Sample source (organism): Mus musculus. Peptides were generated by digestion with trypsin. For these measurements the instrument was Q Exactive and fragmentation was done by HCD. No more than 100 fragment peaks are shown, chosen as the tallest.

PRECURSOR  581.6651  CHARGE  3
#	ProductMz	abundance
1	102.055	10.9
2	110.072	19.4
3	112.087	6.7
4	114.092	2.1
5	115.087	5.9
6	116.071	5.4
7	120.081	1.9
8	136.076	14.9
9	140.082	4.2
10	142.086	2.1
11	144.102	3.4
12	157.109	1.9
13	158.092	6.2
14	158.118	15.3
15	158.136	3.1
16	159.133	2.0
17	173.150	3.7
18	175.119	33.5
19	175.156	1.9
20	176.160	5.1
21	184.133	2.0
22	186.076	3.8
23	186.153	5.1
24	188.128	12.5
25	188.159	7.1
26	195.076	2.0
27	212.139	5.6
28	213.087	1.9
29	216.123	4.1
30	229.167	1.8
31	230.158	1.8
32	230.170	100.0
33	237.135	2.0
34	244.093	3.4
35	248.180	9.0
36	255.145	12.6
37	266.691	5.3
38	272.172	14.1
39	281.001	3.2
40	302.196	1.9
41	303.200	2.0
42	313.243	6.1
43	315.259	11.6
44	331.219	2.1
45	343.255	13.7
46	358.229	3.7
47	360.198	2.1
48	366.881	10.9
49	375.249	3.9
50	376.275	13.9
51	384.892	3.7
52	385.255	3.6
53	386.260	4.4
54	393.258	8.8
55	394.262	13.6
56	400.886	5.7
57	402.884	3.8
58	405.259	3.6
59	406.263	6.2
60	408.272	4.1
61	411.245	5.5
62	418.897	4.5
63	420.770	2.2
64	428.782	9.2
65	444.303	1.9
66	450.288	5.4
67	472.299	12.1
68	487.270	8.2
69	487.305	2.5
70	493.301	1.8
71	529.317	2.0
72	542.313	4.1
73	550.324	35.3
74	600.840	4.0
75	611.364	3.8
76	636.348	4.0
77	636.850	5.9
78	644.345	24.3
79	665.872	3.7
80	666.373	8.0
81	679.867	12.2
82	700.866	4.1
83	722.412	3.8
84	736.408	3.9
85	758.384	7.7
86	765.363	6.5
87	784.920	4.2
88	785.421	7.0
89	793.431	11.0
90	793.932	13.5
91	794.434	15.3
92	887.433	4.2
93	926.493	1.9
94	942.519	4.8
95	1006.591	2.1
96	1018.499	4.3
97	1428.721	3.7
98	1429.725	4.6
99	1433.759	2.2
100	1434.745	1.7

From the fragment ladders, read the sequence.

Converting the precursor at m/z 581.6651 (3+) to neutral mass gives 1741.973 Da.

Reading the y ions from the C-terminus, with water plus a proton (19.018) as the start:
y1 175.119: +156.101 = R
y2 272.172: +97.053 = P
y3 385.255: +113.083 = L/I
MH+ exceeds the last y ion by 1357.73, corresponding to unidentified residues

The b ladder begins at 1.007 (a proton) and is read from the N-terminus:
b1 343.255: +342.248 = L/I with the terminal +229.16
b2 472.299: +129.044 = E
b3 529.317: +57.018 = G
b4 644.345: +115.028 = D
b5 758.384: +114.039 = N
b6 887.433: +129.049 = E

The complement of y 385.255 lies 471.30 from b 887.433: a mass that would fit K(+229.16) + N

Reading, N- to C-terminus: [TMT6plex]-LEGDNE<471.30>LPR (unresolved stretches are given as masses). Any L could be I.

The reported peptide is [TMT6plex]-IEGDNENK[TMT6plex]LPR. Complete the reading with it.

NK[TMT6plex] weighs 471.301, for the gap of 471.30.
Its calculated mass is 1741.973 Da, and the precursor gives 1741.973.

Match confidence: 0.99
Marked peaks: 102.055 [Imm-E]; 112.087 [Imm-R-NH3]; 157.109 [y1-H2O]; 158.092 [y1-NH3]; 175.119 [y1]; 230.170 [intact tag]; 255.145 [y2-NH3]; 272.172 [y2]; 315.259 [a1]; 343.255 [b1]; 385.255 [y3]; 428.782 [y5^2]; 444.303 [a2]; 472.299 [b2]; 493.301 [y6^2]; 529.317 [b3]; 550.324 [y7^2]; 636.348 [y9^2]; 636.850 [y9^2 isotope]; 644.345 [b4]; 679.867 [b8^2]; 700.866 [y10^2]; 736.408 [b9^2]; 758.384 [b5]; 887.433 [b6]